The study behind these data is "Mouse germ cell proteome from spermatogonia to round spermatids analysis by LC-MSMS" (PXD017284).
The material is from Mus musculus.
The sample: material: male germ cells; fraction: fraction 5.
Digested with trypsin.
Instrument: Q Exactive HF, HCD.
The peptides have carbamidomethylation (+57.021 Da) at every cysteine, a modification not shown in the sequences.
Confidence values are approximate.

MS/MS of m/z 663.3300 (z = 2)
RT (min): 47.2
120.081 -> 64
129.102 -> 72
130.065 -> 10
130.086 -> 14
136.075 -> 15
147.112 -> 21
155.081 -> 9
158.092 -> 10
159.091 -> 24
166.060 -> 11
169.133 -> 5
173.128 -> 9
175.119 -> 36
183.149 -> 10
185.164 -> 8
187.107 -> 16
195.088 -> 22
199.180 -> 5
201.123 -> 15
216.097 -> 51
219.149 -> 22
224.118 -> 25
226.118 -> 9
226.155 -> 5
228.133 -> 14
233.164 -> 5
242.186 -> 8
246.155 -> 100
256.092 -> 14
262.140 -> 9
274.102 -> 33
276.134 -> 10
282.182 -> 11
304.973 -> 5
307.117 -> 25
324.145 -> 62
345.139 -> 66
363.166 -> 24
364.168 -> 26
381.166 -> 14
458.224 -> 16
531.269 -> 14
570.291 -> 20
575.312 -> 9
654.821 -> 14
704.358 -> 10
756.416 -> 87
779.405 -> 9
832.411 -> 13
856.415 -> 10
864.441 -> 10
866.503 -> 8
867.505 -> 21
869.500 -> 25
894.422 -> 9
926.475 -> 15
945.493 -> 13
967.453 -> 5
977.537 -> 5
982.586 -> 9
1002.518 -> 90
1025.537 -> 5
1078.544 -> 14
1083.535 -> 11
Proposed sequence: WHGLQELTDAR
Match confidence: firm, 99%
Calculated mass: 1324.6524 Da; Precursor error: -5.2 ppm; Explained intensity: 31%; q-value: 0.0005; Protein's organism: Mus musculus; Peptide ends: one end was not made by the enzyme
Explained peaks:
120.081 -> 64 "?"
129.102 -> 72 "?"
130.065 -> 10 "?"
130.086 -> 14 "?"
136.075 -> 15 "?"
147.112 -> 21 "?"
155.081 -> 9 "?"
158.092 -> 10 "y1-NH3"
159.091 -> 24 "W immonium"
166.060 -> 11 "?"
169.133 -> 5 "?"
173.128 -> 9 "?"
175.119 -> 36 "y1"
183.149 -> 10 "?"
185.164 -> 8 "?"
187.107 -> 16 "?"
195.088 -> 22 "?"
199.180 -> 5 "?"
201.123 -> 15 "?"
216.097 -> 51 "?"
219.149 -> 22 "?"
224.118 -> 25 "?"
226.118 -> 9 "?"
226.155 -> 5 "?"
228.133 -> 14 "?"
233.164 -> 5 "?"
242.186 -> 8 "?"
246.155 -> 100 "y2"
256.092 -> 14 "?"
262.140 -> 9 "?"
274.102 -> 33 "?"
276.134 -> 10 "?"
282.182 -> 11 "?"
304.973 -> 5 "?"
307.117 -> 25 "?"
324.145 -> 62 "b2"
345.139 -> 66 "?"
363.166 -> 24 "?"
364.168 -> 26 "?"
381.166 -> 14 "b3"
458.224 -> 16 "?"
531.269 -> 14 "?"
570.291 -> 20 "y10^2"
575.312 -> 9 "y5"
654.821 -> 14 "precursor-NH3^2"
704.358 -> 10 "y6"
756.416 -> 87 "?"
779.405 -> 9 "?"
832.411 -> 13 "y7"
856.415 -> 10 "?"
864.441 -> 10 "b7"
866.503 -> 8 "?"
867.505 -> 21 "?"
869.500 -> 25 "?"
894.422 -> 9 "?"
926.475 -> 15 "?"
945.493 -> 13 "y8"
967.453 -> 5 "?"
977.537 -> 5 "?"
982.586 -> 9 "?"
1002.518 -> 90 "y9"
1025.537 -> 5 "?"
1078.544 -> 14 "?"
1083.535 -> 11 "?"